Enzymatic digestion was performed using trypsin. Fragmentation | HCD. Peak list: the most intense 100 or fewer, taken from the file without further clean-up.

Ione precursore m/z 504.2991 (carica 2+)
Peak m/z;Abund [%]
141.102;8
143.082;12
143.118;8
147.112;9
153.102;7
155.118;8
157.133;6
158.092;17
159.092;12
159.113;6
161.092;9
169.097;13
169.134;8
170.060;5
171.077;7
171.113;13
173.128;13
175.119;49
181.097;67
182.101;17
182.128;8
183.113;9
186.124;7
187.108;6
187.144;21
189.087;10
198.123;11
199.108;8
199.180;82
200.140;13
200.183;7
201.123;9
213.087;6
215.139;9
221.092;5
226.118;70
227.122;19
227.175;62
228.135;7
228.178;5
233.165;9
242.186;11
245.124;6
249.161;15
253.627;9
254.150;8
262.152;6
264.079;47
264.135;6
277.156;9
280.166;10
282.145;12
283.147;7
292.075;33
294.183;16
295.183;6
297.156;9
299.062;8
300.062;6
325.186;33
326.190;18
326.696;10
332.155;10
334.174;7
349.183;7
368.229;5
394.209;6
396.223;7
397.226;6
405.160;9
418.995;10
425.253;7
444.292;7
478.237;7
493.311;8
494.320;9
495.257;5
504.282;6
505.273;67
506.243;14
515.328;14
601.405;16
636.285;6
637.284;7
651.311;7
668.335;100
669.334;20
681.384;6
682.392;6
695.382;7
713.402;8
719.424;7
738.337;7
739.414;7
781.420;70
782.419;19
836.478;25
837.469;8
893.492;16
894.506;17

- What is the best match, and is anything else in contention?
  LLIYGVSSR - confident

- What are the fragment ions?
  y6 668.34, a2 199.18, y7 781.42, b2 227.18, y1 175.12, y6 isotope 669.33, y7 isotope 782.42, y1-17 158.09, y8 894.51, y3-17 332.16, y6-17 651.31, int(IYG) 334.17, y3 349.18, a2 isotope 200.18, y2 262.15, y2-17 245.12, b2 isotope 228.18